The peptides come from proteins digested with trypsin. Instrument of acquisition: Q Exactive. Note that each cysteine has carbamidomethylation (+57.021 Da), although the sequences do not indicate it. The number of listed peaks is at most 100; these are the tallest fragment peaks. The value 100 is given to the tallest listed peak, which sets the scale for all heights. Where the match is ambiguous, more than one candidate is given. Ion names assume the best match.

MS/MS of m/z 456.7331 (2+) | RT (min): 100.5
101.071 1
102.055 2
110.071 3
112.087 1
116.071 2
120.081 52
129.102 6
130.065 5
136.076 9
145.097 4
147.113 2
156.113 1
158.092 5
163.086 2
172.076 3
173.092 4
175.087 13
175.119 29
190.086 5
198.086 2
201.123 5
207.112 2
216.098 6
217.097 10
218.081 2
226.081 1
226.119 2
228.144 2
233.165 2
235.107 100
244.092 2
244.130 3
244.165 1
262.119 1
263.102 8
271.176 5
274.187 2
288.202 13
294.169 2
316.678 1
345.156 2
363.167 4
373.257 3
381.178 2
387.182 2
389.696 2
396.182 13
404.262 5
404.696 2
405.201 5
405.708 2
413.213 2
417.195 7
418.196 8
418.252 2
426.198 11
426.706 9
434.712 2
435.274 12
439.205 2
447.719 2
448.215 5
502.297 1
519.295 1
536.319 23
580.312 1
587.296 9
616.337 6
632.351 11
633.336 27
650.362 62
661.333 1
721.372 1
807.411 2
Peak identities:
y1: 175.119
y2: 288.202
y3: 435.274
y4: 536.319
y5: 650.362
b2: 263.102
y1-NH3: 158.092
y2-NH3: 271.176
y4-NH3: 519.295
y5-H2O: 632.351
y5-NH3: 633.336
y5-H2O++: 316.678
a2: 235.107
precursor-NH3++: 448.215
internal NT-H2O: 198.086
internal NT: 216.098
internal FN: 262.119
internal FNT-H2O: 345.156
internal FNT: 363.167
imm R-NH3: 112.087
imm F: 120.081
Shortlist:
1) DFNTFIR [0.50]
2) DFNTFLR [0.50]
Mass alone cannot separate the I and L versions.
Measured neutral mass: 911.452 Da